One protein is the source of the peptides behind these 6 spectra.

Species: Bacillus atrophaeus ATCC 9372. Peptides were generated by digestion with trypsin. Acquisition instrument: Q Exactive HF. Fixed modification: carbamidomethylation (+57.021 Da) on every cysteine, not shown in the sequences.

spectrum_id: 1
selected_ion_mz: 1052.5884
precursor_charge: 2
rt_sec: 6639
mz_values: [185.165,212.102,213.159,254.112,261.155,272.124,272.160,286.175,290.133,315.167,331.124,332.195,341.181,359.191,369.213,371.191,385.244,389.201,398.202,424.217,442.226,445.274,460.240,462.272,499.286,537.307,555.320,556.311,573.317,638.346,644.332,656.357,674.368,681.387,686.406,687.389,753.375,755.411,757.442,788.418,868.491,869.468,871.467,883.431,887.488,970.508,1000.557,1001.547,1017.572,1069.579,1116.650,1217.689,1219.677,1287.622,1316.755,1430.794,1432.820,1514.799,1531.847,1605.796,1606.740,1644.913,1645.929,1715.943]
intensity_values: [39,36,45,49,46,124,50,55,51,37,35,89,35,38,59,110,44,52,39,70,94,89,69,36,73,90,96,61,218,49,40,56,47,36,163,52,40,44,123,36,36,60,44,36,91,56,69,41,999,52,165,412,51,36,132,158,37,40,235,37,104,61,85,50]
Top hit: TSTVALTNVTVPYALQIANK
Confidence in the match: 99%
Could also be: none
Fragment annotation: y2 261.16, b3-H2O 272.12, internal TVA 272.16, internal ALT 286.18, b3 290.13, y3-NH3 315.17, y3 332.20, internal STVA 359.19, b4-H2O 371.19, internal TVAL 385.24, b4 389.20, b5-H2O 442.23, y4 445.27, b5 460.24, b6-H2O 555.32, y5-NH3 556.31, b6 573.32, b7-H2O 656.36, b7 674.37, y6 686.41, y7 757.44, b8 788.42, b9-H2O 869.47, b9 887.49, b10-H2O 970.51, y9-NH3 1000.56, y9 1017.57, b11-H2O 1069.58, y10 1116.65, y11 1217.69, y12 1316.76, y13 1430.79, b15-NH3 1514.80, b15 1531.85, y15 1644.91, y15 iso1 1645.93, y16 1715.94

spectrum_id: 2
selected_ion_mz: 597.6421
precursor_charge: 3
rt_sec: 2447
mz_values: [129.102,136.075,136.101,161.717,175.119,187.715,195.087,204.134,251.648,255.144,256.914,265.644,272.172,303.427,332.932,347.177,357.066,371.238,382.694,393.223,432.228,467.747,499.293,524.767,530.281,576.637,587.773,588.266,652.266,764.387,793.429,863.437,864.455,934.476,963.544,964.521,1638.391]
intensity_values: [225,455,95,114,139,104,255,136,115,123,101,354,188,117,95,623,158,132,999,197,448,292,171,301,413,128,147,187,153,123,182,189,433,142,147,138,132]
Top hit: HGVVHYAVANM[Oxidation]PGAVPR
Confidence in the match: 99%
Could also be: none
Fragment annotation: imm(Y) 136.08, y1 175.12, b2 195.09, y2-NH3 255.14, b5(2+) 265.64, y2 272.17, b6(2+) 347.18, y3 371.24, b7(2+) 382.69, b4 393.22, b8(2+) 432.23, b9(2+) 467.75, y5 499.29, b10(2+) 524.77, b5 530.28, b7 764.39, y8-CH4SO 793.43, b9 934.48

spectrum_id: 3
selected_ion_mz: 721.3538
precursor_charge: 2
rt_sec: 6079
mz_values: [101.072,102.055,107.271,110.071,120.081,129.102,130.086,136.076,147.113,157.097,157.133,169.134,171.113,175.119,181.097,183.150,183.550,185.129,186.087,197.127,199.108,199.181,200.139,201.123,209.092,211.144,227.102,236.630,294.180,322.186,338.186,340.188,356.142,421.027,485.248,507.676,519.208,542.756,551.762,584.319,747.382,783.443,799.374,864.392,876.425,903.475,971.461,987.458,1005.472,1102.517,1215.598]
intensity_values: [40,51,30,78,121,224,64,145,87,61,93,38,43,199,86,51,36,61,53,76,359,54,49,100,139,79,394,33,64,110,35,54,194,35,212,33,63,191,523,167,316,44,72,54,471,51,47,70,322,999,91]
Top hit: EPLPEEYVYFR
Confidence in the match: 99%
Could also be: none
Fragment annotation: a1 102.06, imm(F) 120.08, imm(Y) 136.08, y1 175.12, internal PL-CO 183.15, a2 199.11, b2-H2O 209.09, internal PL 211.14, b2 227.10, y2 322.19, b3 340.19, internal PEE 356.14, y3 485.25, internal PEEY 519.21, y8-H2O(2+) 542.76, y8(2+) 551.76, y4 584.32, y5 747.38, y6 876.43, y7-H2O 987.46, y7 1005.47, y8 1102.52, y9 1215.60

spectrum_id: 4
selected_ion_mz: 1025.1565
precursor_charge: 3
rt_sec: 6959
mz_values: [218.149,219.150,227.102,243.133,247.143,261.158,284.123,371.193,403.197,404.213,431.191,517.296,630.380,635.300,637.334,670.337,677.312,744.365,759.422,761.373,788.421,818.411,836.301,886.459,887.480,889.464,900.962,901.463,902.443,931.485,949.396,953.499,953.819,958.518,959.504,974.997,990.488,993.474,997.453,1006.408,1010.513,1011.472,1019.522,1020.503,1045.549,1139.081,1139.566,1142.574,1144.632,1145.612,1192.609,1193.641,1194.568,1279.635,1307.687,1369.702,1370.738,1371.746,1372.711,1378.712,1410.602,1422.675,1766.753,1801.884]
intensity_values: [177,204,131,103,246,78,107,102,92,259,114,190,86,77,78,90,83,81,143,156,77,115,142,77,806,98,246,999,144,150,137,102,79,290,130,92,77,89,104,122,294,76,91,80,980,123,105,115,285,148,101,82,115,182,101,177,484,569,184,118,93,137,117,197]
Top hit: VFIESNAGLGSGFENEDYVSAGAEIIADAK
Confidence in the match: 99%
Could also be: none
Fragment annotation: y2 218.15, a2 219.15, b2 247.14, internal GAEI 371.19, y4 404.21, y5 517.30, y6 630.38, y7 759.42, y9 887.48, b9 931.49, y10 958.52, y11 1045.55, b13 1279.64, y13 1307.69

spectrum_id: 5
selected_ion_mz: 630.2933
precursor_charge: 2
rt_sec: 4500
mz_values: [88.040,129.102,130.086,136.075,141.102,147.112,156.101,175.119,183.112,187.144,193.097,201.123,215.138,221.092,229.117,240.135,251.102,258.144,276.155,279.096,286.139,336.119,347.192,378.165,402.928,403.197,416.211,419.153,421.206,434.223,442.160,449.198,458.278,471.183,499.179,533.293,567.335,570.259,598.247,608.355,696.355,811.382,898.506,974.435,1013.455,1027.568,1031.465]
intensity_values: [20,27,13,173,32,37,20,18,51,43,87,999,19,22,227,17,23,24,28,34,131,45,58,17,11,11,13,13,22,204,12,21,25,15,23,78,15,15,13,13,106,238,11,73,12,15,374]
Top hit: DLGYDYVSAEK
Confidence in the match: 99%
Could also be: none
Fragment annotation: a1 88.04, y1-H2O 129.10, y1-NH3 130.09, imm(Y) 136.08, y1 147.11, internal GY-CO 193.10, a2 201.12, internal GY 221.09, b2 229.12, internal YD-CO 251.10, a3 258.14, y2 276.16, internal YD 279.10, b3 286.14, internal GYD 336.12, y3 347.19, internal DYV 378.17, y4-H2O 416.21, a4 421.21, y4 434.22, internal YDY 442.16, b4 449.20, internal GYDY 499.18, y5 533.29, y6 696.36, y7 811.38, y8 974.44, y9-H2O 1013.46, y9 1031.47

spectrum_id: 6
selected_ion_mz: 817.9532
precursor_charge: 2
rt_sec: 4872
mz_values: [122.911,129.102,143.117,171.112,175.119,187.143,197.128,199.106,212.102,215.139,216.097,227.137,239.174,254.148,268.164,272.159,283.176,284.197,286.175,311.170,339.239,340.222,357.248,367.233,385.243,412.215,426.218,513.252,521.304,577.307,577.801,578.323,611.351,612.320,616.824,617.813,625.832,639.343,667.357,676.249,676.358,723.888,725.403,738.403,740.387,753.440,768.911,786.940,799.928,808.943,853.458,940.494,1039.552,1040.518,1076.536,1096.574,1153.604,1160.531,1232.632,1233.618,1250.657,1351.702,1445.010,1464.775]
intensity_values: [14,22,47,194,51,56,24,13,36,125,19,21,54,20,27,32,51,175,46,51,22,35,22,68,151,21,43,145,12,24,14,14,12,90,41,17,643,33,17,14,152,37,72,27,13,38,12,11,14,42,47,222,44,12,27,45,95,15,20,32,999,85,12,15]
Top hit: VALTPGGVSQLVSGGHR
Confidence in the match: 99%
Could also be: none
Fragment annotation: a2 143.12, b2 171.11, y1 175.12, internal LT-CO 187.14, internal LT-H2O 197.13, internal TP 199.11, internal PGG 212.10, internal LT 215.14, internal SQ 216.10, internal ALT-H2O 268.16, b3 284.20, internal ALT 286.18, internal PGGV 311.17, a4 357.25, b4-H2O 367.23, b4 385.24, y4 426.22, y5 513.25, b6-H2O 521.30, y12(2+) 577.31, b7-H2O 578.32, y6 612.32, y13-H2O(2+) 616.82, y13(2+) 625.83, y14-H2O(2+) 667.36, y14(2+) 676.36, y15-H2O(2+) 723.89, y7 725.40, precursor-H2O(2+) 808.94, y8 853.46, y9 940.49, y10 1039.55, y11 1096.57, y12 1153.60, y13 1250.66, y14 1351.70

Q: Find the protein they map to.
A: Alanine dehydrogenase (BATR1942_13785, A0ABM5M0W5).

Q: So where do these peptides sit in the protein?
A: VALTPGGVSQLVSGGHR (16-32), VFIESNAGLGSGFENEDYVSAGAEIIADAK (33-62), EPLPEEYVYFR (75-85), HGVVHYAVANMPGAVPR (290-306), TSTVALTNVTVPYALQIANK (307-326), DLGYDYVSAEK (357-367).

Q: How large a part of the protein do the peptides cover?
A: That is 106 of 378 residues, so 28%.